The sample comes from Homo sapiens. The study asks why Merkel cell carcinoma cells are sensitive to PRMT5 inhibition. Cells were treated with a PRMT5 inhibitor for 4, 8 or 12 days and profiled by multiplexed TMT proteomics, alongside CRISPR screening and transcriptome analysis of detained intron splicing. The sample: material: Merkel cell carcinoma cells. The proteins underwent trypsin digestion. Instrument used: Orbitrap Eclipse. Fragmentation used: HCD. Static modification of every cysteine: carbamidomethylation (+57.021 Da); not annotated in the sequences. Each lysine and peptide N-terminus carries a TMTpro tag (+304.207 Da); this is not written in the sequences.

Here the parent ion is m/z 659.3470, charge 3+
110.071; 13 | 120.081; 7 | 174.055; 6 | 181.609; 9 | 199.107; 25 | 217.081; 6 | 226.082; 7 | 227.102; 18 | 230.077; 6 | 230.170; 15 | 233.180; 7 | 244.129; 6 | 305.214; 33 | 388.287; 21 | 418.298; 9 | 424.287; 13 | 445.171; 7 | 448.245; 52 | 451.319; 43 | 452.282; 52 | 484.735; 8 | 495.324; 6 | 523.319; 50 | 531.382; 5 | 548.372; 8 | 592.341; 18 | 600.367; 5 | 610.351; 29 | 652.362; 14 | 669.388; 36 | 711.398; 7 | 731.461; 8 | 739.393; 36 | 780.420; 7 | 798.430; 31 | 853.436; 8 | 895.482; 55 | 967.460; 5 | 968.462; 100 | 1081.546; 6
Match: FASENDLPEW(+31.99)K
Match confidence: fairly confident, 90%
Close rivals: none close
Chemical formula: C77[13C]14H136N16[15N]4O28 | Calculated monoisotopic mass: 1975.0184 Da | Bond coverage: 10 of 10 | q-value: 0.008 | Protein match: Ran-specific GTPase-activating protein (RANBP1, P43487) | Position in protein: 58-68 | Organism: Homo sapiens | Observed mass: 1975.019 Da | Residues the ladder does not order: none
Peaks accounted for:
120.081: Imm-F
199.107: int(PE-CO)
217.081: int(SE)
227.102: int(PE)
230.077: int(ND)
305.214: tag ion
424.287: a1
445.171: int(PEW(+31.99))
448.245: y4++
451.319: y1
452.282: b1
495.324: a2
523.319: b2
592.341: b3-H2O
610.351: b3
652.362: y2-NH3
669.388: y2
711.398: a4
739.393: b4
780.420: y3-H2O
798.430: y3
853.436: b5
895.482: y4
968.462: b6
1081.546: b7